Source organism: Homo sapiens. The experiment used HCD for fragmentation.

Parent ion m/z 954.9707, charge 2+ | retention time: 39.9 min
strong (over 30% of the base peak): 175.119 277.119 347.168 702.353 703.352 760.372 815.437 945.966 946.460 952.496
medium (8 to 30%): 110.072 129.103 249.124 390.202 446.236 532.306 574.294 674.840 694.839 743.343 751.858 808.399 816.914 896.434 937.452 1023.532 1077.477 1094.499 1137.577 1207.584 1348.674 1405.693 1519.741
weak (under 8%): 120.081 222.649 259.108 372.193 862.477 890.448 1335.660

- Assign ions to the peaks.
  - y1 +R, 175.119
- y3 +GD, 347.168
- y4 +V, 446.236
- y5 +Q, 574.294
- y6 +Q, 702.353
- y7 +I, 815.437
- y8 +H, 952.496
- y9 +A, 1023.532
- y10 +N, 1137.577
- y12 +PN, 1348.674
- y12++, 674.840
- y13 +G, 1405.693
- y13++, 703.352
- y14 +N, 1519.741
- y14++, 760.372
- y15++ +I, 816.914
- y16++ +F, 890.448
- b2 +EF, 277.119
- b3 +I, 390.202
- b10, 1094.499
- b11 +I, 1207.584
- y13-NH3++, 694.839
- y14-NH3++, 751.858
- y15-NH3++, 808.399
- b2-H2O, 259.108
- b3-H2O, 372.193
- b10-NH3, 1077.477
- a2, 249.124
- precursor-H2O++, 945.966
- precursor-NH3++, 946.460
- Imm-H, 110.072
- Imm-F, 120.081

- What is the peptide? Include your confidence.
  EFINGPNNAHIQQVGDR - 0.99

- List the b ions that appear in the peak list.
  b2, b3, b10 and b11.